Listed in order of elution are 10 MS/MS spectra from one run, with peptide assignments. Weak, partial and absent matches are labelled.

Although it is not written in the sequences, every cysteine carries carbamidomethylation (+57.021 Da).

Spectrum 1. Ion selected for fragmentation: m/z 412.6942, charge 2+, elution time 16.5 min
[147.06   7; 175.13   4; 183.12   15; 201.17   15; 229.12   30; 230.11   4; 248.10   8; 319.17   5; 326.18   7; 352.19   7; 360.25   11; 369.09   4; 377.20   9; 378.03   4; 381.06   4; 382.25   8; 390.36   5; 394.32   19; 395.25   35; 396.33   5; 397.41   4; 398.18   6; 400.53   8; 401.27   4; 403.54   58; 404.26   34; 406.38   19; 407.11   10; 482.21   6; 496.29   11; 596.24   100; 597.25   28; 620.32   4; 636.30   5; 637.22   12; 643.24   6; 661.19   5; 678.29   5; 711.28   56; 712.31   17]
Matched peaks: 147.06 (y1) | 201.17 (a2) | 229.12 (b2) | 248.10 (y2) | 319.17 (y3) | 326.18 (b3-NH3) | 403.54 (prec-H2O^2) | 482.21 (y4) | 596.24 (y5) | 597.25 (y5 M+1) | 661.19 (b6-NH3) | 678.29 (b6) | 711.28 (y6) | 712.31 (y6 M+1)
Candidate sequences:
- LDNM[Dioxidation]ATK, 0.90
Modified residues: dioxidation on M4
Precursor error: -0.9 ppm

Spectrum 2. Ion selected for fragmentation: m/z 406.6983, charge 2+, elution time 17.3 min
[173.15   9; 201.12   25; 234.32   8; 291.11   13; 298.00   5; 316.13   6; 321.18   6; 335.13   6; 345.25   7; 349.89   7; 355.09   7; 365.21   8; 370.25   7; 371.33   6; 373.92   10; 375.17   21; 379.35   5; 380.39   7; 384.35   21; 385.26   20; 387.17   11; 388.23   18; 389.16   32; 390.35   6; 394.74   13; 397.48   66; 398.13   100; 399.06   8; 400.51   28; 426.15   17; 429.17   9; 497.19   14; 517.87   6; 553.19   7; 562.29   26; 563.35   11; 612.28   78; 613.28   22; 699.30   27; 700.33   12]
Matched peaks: 173.15 (a2) | 201.12 (b2) | 316.13 (b3) | 355.09 (y3) | 387.17 (b4) | 398.13 (prec-H2O^2) | 426.15 (y4) | 497.19 (y5) | 612.28 (y6) | 613.28 (y6 M+1) | 699.30 (y7) | 700.33 (y7 M+1)
Candidate sequences:
- ISDAAQAH, 0.99
Modified residues: none
Precursor error: -0.5 ppm

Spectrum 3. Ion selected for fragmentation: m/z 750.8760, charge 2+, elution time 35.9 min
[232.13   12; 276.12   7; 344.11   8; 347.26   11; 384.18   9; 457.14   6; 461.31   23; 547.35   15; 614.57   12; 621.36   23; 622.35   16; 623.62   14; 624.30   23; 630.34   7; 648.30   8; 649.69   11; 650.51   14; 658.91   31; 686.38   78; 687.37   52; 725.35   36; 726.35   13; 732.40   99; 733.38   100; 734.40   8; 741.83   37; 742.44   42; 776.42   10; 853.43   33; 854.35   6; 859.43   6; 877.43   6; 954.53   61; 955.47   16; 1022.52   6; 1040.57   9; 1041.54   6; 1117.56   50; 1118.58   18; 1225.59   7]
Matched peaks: 276.12 (y2) | 347.26 (y3) | 384.18 (b4) | 461.31 (y4) | 547.35 (b5) | 614.57 (y10-H2O^2) | 623.62 (y10^2) | 624.30 (y5) | 630.34 (b6-H2O) | 648.30 (b6) | 658.91 (y11^2) | 725.35 (y6) | 726.35 (y6 M+1) | 741.83 (prec-H2O^2) | 776.42 (b7) | 853.43 (y7) | 854.35 (y7 M+1) | 859.43 (b8-H2O) | 877.43 (b8) | 954.53 (y8) | 955.47 (y8 M+1) | 1022.52 (b9-H2O) | 1040.57 (b9) | 1041.54 (b9 M+1) | 1117.56 (y9) | 1118.58 (y9 M+1) | 1225.59 (b11)
Candidate sequences:
- LAAQYTQTYNATR, 0.99
Modified residues: none
Precursor error: +0.4 ppm

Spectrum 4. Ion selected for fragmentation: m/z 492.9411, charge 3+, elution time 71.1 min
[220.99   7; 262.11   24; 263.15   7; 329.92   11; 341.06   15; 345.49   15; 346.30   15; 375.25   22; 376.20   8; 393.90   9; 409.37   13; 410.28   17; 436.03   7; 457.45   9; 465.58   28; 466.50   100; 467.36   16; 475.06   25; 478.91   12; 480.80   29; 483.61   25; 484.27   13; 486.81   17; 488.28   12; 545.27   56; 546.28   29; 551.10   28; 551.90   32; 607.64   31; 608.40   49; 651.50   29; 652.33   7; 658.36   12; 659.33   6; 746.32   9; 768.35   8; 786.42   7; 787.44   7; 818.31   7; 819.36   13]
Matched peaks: 262.11 (y2) | 329.92 (y6^2) | 345.49 (b6^2) | 375.25 (y3) | 376.20 (y3 M+1) | 393.90 (y7^2) | 409.37 (b7^2) | 465.58 (b8^2) | 488.28 (y4) | 545.27 (y5) | 551.10 (b10^2) | 607.64 (b11^2) | 658.36 (y6) | 659.33 (y6 M+1) | 768.35 (y7-H2O) | 786.42 (y7)
Candidate sequences:
- QM[Oxidation]TQLAQLGLLSR picked at isotope +2, 0.99
Modified residues: oxidation on M2

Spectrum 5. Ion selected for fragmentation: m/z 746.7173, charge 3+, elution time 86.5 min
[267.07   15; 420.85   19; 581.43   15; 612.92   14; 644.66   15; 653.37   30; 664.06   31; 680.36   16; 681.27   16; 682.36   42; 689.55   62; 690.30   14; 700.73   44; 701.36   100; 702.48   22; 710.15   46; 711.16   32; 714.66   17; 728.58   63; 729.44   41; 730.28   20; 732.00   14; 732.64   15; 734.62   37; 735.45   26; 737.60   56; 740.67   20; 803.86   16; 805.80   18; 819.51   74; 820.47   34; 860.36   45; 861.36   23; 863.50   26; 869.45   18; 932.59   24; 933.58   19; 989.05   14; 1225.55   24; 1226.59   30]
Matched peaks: 653.37 (b12^2) | 680.36 (y12-H2O^2) | 689.55 (y12^2) | 710.15 (b13^2) | 740.67 (prec-H2O^3) | 819.51 (y7) | 820.47 (y7 M+1) | 860.36 (b8) | 861.36 (b8 M+1) | 869.45 (y15^2) | 932.59 (y8)
Candidate sequences:
- SGEQVM[Oxidation]LVTNETLAPLYLDK picked at isotope +1, 0.75

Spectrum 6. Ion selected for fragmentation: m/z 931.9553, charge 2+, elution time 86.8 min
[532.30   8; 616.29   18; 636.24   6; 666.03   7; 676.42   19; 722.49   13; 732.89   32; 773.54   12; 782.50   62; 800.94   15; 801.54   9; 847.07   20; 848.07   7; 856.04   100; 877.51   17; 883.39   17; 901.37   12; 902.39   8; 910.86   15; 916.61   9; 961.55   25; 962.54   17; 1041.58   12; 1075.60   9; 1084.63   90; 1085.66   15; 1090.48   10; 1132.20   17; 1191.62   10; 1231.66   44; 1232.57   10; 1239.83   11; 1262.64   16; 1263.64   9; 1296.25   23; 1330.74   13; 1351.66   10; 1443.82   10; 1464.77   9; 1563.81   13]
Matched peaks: 883.39 (b8-H2O) | 901.37 (b8) | 902.39 (b8 M+1) | 961.55 (y9) | 962.54 (y9 M+1) | 1090.48 (y10) | 1191.62 (y11) | 1239.83 (b12) | 1262.64 (y12) | 1263.64 (y12 M+1)
Candidate sequences:
- DGQWIATEPLAGLTM[Oxidation]DK picked at isotope +1, 0.85
Modified residues: oxidation on M15

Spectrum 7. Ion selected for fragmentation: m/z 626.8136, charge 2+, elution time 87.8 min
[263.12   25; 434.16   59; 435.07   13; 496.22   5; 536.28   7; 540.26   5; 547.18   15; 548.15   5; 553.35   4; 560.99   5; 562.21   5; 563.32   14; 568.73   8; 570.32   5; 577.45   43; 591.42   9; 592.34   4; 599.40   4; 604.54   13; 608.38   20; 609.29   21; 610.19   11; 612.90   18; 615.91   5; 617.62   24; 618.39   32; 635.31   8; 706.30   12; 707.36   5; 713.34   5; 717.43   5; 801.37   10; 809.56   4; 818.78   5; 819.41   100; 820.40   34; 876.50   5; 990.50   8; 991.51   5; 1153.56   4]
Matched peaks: 263.12 (y2) | 434.16 (y4) | 435.07 (y4 M+1) | 536.28 (b5) | 547.18 (y5) | 548.15 (y5 M+1) | 617.62 (prec-H2O^2) | 635.31 (b6) | 706.30 (b7) | 707.36 (b7 M+1) | 717.43 (y7) | 801.37 (b8-H2O or y8-NH3) | 819.41 (b8) | 820.40 (b8 M+1) | 876.50 (b9) | 990.50 (b10) | 991.51 (b10 M+1) | 1153.56 (y11)
Candidate sequences:
- VGDYTVAIGNPF, 0.99
Modified residues: none
Precursor error: -0.7 ppm

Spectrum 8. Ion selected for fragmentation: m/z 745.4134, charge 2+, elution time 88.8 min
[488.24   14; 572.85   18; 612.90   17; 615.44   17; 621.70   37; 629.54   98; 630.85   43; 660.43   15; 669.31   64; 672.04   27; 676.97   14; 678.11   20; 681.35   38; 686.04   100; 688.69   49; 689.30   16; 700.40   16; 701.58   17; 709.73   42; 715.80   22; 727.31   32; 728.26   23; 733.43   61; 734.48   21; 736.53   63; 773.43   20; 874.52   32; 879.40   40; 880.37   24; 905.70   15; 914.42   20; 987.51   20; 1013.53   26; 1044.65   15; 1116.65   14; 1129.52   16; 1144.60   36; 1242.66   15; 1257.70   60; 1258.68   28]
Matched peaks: 572.85 (b10^2) | 629.54 (b11^2) | 660.43 (a6) | 686.04 (b12^2) | 736.53 (prec-H2O^2) | 914.42 (b8-H2O) | 1013.53 (b9-H2O) | 1144.60 (b10) | 1257.70 (b11) | 1258.68 (b11 M+1)
Candidate sequences:
- LKDM[Oxidation]ALEDVLIIT, 0.25

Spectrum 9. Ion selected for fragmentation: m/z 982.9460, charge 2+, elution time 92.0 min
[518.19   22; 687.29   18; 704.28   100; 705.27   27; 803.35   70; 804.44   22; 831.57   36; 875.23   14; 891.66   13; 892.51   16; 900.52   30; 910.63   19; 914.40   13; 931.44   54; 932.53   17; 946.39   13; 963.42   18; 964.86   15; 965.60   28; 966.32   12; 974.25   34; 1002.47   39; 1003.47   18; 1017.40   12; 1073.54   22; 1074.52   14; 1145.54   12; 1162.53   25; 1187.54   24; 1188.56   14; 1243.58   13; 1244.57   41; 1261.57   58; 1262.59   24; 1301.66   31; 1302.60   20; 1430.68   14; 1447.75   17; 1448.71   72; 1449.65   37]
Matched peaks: 518.19 (y4) | 687.29 (y5-NH3) | 704.28 (y5) | 705.27 (y5 M+1) | 803.35 (y6) | 804.44 (y6 M+1) | 831.57 (y15^2) | 892.51 (b9) | 900.52 (b17^2) | 914.40 (y7-NH3) | 931.44 (y7) | 932.53 (y7 M+1) | 946.39 (b10-NH3) | 963.42 (b10) | 974.25 (prec-H2O^2) | 1002.47 (y8) | 1003.47 (y8 M+1) | 1017.40 (b11-NH3) | 1073.54 (y9) | 1074.52 (y9 M+1) | 1145.54 (b12-NH3) | 1162.53 (b12) | 1187.54 (y10) | 1188.56 (y10 M+1) | 1243.58 (b13-H2O) | 1244.57 (b13-NH3) | 1261.57 (b13) | 1262.59 (b13 M+1) | 1301.66 (y11) | 1302.60 (y11 M+1) | 1430.68 (b14-NH3 or y12-H2O) | 1447.75 (b14) | 1448.71 (y12) | 1449.65 (y12 M+1)
Candidate sequences:
- SSEGGVFNNAAQVWNHTF, 0.99
Modified residues: none
Precursor error: -2.0 ppm

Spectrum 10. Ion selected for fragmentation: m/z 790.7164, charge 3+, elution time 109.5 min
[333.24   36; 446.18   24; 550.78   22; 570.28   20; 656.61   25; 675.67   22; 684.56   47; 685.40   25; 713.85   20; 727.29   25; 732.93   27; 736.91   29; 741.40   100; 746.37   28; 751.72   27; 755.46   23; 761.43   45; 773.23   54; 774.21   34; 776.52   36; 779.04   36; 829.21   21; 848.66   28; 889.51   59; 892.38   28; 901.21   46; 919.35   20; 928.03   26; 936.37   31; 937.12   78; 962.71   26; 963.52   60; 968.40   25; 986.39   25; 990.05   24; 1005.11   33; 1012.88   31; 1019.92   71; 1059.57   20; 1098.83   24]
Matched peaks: 333.24 (y3) | 446.18 (y4) | 570.28 (b7) | 656.61 (y11^2) | 741.40 (b14^2) | 761.43 (y7) | 889.51 (y8) | 901.21 (y15^2) | 936.37 (y16^2) | 986.39 (y17^2) | 1019.92 (b19^2) | 1059.57 (b11) | 1098.83 (b21^2)
Candidate sequences:
- VDGGAVAN[Deamidated]NFLM[Oxidation]QFQSDILGTR, 0.55
- VDGGAVANN[Deamidated]FLM[Oxidation]QFQSDILGTR, 0.30
The peaks do not settle the modification site.

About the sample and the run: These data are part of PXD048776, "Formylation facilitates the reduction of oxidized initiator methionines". The material is from Escherichia coli. The study asks how formylation or acetylation of initiator methionines affects their oxidation and their enzymatic reduction by methionine sulfoxide reductases. These two runs appear to be in vitro assays of a formylated MobB N-terminal substrate reduced by MsrA or by MsrB. Experimental condition: method: C18 nanoLC, Orbitrap Fusion Lumos, positive mode, DDA CID. The peptides result from digestion with trypsin. The method of fragmentation was CID. Fragment tolerance: 0.5 m/z.